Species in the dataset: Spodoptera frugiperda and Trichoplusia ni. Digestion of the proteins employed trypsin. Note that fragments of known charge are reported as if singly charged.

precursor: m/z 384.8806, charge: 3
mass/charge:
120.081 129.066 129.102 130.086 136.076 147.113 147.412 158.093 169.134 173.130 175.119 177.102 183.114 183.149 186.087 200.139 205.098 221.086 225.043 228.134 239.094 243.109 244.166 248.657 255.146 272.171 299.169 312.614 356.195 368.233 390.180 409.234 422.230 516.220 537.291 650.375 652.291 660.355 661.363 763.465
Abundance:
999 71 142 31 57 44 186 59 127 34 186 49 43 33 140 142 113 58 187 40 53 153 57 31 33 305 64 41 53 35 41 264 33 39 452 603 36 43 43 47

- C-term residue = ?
  Arginine (R)

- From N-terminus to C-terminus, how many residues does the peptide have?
  10 residues long.

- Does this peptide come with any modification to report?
  No modification to report.

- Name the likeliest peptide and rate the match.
  FGANILQHPR
Confidence in the match: 99%

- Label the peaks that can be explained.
  175.12 (y1 +R), 272.17 (y2 +P), 409.23 (y3 +H), 537.29 (y4 +Q), 650.38 (y5 +L), 763.47 (y6 +I), 205.10 (b2 +FG), 390.18 (b4 +AN), 158.09 (y1-NH3), 255.15 (y2-NH3), 177.10 (a2), 129.07 (internal-GA), 186.09 (internal-AN), 200.14 (internal-NI-CO), 228.13 (internal-NI), 243.11 (internal-GAN), 299.17 (internal-ANI), 356.20 (internal-GANI), 120.08 (imm(F))